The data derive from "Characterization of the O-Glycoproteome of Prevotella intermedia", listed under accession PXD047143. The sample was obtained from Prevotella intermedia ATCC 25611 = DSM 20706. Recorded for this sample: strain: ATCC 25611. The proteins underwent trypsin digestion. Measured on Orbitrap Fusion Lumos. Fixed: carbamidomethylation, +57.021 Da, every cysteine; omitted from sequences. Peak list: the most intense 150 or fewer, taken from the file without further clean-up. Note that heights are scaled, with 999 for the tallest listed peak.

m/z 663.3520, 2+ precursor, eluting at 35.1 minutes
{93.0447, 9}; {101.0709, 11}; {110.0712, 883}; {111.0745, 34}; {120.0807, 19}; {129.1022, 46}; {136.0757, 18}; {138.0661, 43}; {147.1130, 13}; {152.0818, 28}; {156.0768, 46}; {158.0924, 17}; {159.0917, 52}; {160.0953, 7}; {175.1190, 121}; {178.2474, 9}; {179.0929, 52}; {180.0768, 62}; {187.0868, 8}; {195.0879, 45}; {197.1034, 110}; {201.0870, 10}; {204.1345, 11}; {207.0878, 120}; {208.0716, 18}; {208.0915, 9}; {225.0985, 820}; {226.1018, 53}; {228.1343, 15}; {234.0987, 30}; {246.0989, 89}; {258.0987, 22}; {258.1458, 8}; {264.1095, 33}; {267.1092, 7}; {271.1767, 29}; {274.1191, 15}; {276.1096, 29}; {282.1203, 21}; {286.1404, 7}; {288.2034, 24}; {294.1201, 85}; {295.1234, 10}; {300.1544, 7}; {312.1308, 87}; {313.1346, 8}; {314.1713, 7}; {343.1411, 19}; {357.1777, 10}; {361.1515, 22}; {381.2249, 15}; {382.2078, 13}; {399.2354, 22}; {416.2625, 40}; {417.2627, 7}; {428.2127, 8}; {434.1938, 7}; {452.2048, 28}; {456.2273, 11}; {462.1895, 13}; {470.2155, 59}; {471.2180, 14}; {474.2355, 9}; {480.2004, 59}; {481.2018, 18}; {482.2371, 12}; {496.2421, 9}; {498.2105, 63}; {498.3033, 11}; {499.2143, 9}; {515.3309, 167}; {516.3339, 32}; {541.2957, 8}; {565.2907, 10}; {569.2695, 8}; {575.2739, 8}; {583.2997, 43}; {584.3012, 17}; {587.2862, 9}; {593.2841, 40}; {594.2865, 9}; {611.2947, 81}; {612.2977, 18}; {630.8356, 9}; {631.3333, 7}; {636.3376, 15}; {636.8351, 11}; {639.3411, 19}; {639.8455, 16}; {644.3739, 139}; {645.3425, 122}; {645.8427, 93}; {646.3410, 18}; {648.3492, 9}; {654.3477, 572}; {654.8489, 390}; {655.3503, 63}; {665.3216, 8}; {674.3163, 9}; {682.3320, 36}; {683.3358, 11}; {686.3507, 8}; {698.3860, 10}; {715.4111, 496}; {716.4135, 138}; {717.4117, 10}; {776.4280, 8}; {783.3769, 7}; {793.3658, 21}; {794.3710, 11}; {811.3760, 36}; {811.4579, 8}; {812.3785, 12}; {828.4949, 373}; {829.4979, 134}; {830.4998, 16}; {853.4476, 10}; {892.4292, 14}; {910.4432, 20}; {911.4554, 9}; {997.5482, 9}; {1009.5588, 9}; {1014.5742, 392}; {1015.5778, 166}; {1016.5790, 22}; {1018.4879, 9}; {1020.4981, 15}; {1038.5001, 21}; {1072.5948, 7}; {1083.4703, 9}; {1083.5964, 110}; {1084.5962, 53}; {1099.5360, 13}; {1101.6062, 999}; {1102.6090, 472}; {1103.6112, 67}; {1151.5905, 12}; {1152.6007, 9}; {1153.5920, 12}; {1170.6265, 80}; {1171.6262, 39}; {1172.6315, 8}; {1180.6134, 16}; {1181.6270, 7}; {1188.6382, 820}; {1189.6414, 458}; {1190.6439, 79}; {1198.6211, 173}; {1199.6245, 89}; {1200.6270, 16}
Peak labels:
m/z 101.0709: immonium Q
m/z 110.0712: immonium H
m/z 111.0745: immonium H isotope
m/z 158.0924: y1-17
m/z 159.0917: immonium W
m/z 160.0953: immonium W isotope
m/z 175.1190: y1
m/z 197.1034: a2
m/z 201.0870: internal AE
m/z 207.0878: b2-18
m/z 208.0915: b2-18 isotope
m/z 225.0985: b2
m/z 226.1018: b2 isotope
m/z 228.1343: internal VQ
m/z 271.1767: y2-17
m/z 274.1191: internal SW
m/z 288.2034: y2
m/z 294.1201: b3-18
m/z 295.1234: b3-18 isotope
m/z 300.1544: internal AEV
m/z 312.1308: b3
m/z 313.1346: b3 isotope
m/z 314.1713: internal LAE
m/z 343.1411: internal SSW-18
m/z 357.1777: internal EVQ
m/z 361.1515: internal SSW
m/z 399.2354: y3-17
m/z 416.2625: y3
m/z 417.2627: y3 isotope
m/z 428.2127: internal AEVQ
m/z 470.2155: a4
m/z 471.2180: a4 isotope
m/z 474.2355: internal SSWL
m/z 480.2004: b4-18
m/z 481.2018: b4-18 isotope
m/z 498.2105: b4
m/z 498.3033: y4-17
m/z 499.2143: b4 isotope
m/z 515.3309: y4
m/z 516.3339: y4 isotope
m/z 583.2997: a5
m/z 584.3012: a5 isotope
m/z 593.2841: b5-18
m/z 594.2865: b5-18 isotope
m/z 611.2947: b5
m/z 612.2977: b5 isotope
m/z 644.3739: y5
m/z 654.3477: p-18^2
m/z 654.8489: p-18^2 isotope
m/z 655.3503: p-18^2 2nd isotope
m/z 682.3320: b6
m/z 683.3358: b6 isotope
m/z 698.3860: y6-17
m/z 715.4111: y6
m/z 716.4135: y6 isotope
m/z 717.4117: y6 2nd isotope
m/z 783.3769: a7
m/z 793.3658: b7-18
m/z 794.3710: b7-18 isotope
m/z 811.3760: b7
m/z 812.3785: b7 isotope
m/z 828.4949: y7
m/z 829.4979: y7 isotope
m/z 830.4998: y7 2nd isotope
m/z 892.4292: b8-18
m/z 910.4432: b8
m/z 997.5482: y8-17
m/z 1014.5742: y8
m/z 1015.5778: y8 isotope
m/z 1016.5790: y8 2nd isotope
m/z 1020.4981: b9-18
m/z 1038.5001: b9
m/z 1083.5964: y9-18
m/z 1084.5962: y9-18 isotope
m/z 1101.6062: y9
m/z 1102.6090: y9 isotope
m/z 1103.6112: y9 2nd isotope
m/z 1151.5905: b10
m/z 1152.6007: b10 isotope
m/z 1170.6265: y10-18
m/z 1171.6262: y10-18 isotope
m/z 1172.6315: y10-18 2nd isotope
m/z 1188.6382: y10
m/z 1189.6414: y10 isotope
m/z 1190.6439: y10 2nd isotope
Proposed peptide: HSSWLAEVQIR (99%)
Precursor mass error: +0.5 ppm
Intensity explained: 86%
Bond coverage: 10 of 10
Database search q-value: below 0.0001